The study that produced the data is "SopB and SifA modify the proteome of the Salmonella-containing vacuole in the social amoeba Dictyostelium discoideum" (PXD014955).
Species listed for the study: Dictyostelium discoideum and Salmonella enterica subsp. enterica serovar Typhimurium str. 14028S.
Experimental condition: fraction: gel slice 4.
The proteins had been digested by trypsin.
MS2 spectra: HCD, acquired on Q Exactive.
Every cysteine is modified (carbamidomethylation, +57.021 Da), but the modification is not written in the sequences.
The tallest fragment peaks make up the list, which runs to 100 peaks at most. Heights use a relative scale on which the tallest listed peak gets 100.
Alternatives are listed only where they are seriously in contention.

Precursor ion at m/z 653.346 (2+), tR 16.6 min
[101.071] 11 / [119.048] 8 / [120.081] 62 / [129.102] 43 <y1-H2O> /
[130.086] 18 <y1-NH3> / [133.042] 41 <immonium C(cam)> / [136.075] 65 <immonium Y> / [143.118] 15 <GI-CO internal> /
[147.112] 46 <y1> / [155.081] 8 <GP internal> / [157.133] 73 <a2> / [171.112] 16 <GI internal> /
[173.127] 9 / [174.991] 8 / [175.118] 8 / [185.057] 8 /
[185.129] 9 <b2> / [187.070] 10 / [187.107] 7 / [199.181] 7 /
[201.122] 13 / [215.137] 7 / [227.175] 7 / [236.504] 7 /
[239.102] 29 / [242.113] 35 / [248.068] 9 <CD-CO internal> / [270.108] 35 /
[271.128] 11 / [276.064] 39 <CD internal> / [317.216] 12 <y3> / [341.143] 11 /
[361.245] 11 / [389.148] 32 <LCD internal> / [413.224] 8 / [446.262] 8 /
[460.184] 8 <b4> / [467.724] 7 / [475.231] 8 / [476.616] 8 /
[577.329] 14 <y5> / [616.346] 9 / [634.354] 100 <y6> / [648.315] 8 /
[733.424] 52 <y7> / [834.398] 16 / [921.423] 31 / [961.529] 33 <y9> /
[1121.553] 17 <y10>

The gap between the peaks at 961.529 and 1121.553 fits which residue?
The gap amounts to 160.024; the matching residue is cysteine (C) with carbamidomethylation at residue mass 160.031.

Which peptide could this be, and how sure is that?
#1 ALCDLVGPYGIK: 99%

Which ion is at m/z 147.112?
Peak at m/z 147.112, assigned y1: the last residue (K), charge 1+.

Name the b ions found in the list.
b2 and b4.